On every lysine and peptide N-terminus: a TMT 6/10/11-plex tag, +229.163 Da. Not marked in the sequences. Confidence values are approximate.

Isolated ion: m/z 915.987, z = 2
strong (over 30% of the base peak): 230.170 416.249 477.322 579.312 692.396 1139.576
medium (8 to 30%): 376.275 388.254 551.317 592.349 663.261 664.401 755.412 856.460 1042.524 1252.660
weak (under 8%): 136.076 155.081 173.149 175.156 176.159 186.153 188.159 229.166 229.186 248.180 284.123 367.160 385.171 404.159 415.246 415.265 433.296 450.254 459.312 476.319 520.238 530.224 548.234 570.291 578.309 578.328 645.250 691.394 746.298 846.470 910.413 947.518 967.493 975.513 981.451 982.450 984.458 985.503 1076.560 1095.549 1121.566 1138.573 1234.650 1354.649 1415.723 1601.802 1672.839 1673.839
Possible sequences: {"WYLPGETYDTK": "99%"}
Calculated monoisotopic mass: 1829.9605 Da | Explained intensity: 88% | Backbone bonds with an ion: 10 of 10 | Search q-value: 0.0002
Ions assigned: b(2) = 579.312, tag ion = 230.170, y(8) = 1139.576, y(2) = 477.322, b(1) = 416.249, b(3) = 692.396, a(2) = 551.317, a(1) = 388.254, y(1) = 376.275, a(3) = 664.401, y(3) = 592.349, y(5) = 856.460, y(4) = 755.412, y(9) = 1252.660, y(7) = 1042.524, int. PGETYD = 663.261, y(8)-H2O = 1121.566, y(10) = 1415.723, b(6) = 975.513, int. PGE = 284.123, b(9) = 1354.649, int. PGET = 385.171, y(6) = 985.503, immonium Y = 136.076, b(7) = 1076.560, b(5) = 846.470, a(6) = 947.518, y(8)++ = 570.291, int. PGETY = 548.234, y(2)-H2O = 459.312, y(9)-H2O = 1234.650, int. PG = 155.081, y(6)-H2O = 967.493

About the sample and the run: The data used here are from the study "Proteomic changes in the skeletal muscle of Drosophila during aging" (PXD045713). The sample originates from Drosophila melanogaster. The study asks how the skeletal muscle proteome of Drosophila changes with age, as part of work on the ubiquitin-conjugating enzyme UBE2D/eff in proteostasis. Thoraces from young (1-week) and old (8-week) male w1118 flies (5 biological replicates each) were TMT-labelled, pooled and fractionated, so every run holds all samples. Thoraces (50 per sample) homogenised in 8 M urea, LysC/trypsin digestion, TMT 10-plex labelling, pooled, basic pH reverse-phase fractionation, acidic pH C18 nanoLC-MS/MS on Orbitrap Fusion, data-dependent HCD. Experimental condition: run type: fraction series; strain: w1118; material: thorax (skeletal muscle), male; mixed conditions: age 1 week and 8 weeks; fraction: 1. Digestion of the proteins employed trypsin. Instrument: Orbitrap Fusion (fragmentation by HCD).